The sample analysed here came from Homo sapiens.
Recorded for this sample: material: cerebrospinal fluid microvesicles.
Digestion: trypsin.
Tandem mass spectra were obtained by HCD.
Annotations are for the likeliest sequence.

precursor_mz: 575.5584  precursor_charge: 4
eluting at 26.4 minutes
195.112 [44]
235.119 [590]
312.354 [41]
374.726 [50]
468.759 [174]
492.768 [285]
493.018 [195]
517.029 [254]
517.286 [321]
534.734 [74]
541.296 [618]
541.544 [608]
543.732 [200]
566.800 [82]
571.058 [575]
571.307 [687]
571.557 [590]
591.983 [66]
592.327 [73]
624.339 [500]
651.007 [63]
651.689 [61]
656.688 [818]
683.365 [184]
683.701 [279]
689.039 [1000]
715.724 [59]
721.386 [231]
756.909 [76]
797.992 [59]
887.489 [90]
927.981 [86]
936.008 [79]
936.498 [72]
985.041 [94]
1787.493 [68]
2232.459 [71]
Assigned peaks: 887.489 is y14++; 591.983 is y14+++; 936.008 is y15++ +P; 624.339 is y15+++; 656.688 is y16+++ +P; 492.768 is y16++++; 689.039 is y17+++ +P; 517.029 is y17++++; 721.386 is y18+++ +P; 541.296 is y18++++; 235.119 is b2 +HP; 756.909 is y12-NH3++; 571.058 is precursor-H2O++++; 571.307 is precursor-NH3++++; 195.112 is internal PP; 493.018 is y16++++ isotope; 541.544 is y18++++ isotope; 571.557 is precursor-NH3++++ isotope
Top hit: HPPPPPFQNQQRPPRRGHR
Match confidence: highly likely, 90%
PTMs: none
Theoretical neutral mass: 2298.2107 Da
Intensity explained: 78%
Bond coverage: 5 of 18
Source protein: Proline-rich protein 4 (PRR4, Q16378)
Residues: 82-100
Organism: Homo sapiens